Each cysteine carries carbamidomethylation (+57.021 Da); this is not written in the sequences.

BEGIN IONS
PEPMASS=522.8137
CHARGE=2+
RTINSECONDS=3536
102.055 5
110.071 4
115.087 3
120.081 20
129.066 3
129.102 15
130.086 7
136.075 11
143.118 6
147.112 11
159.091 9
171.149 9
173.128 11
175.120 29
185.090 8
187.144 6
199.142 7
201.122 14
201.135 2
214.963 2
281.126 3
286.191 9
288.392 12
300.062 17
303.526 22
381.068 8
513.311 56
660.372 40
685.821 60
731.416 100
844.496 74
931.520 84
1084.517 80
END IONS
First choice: ISLAFPQIR
Match confidence: 99%
Alternative assignments: n/a
Chemical formula: C49H81N13O12; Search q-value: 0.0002; Protein: MPN domain-containing protein (CHLRE_11g475400v5, A0A2K3D8A8); Location: 43-51; Organism: Chlamydomonas reinhardtii; Order not fixed by the main ion series: P6-I8
Interpreted peaks:
mz,ion
120.081,immonium F
173.128,a2
175.120,y1
201.122,b2
513.311,y4
660.372,y5
731.416,y6
844.496,y7
931.520,y8

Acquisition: Source organism: Chlamydomonas reinhardtii. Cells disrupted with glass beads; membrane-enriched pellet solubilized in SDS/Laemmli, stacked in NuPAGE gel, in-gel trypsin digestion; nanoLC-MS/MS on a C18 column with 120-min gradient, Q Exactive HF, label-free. Experimental condition: material: cells, membrane-enriched pellet; treatment: control (UV-B blocked); time: 16 h; medium: High Salt Medium. Proteins were subjected to digestion with trypsin. What were the spectra measured on? Q Exactive HF.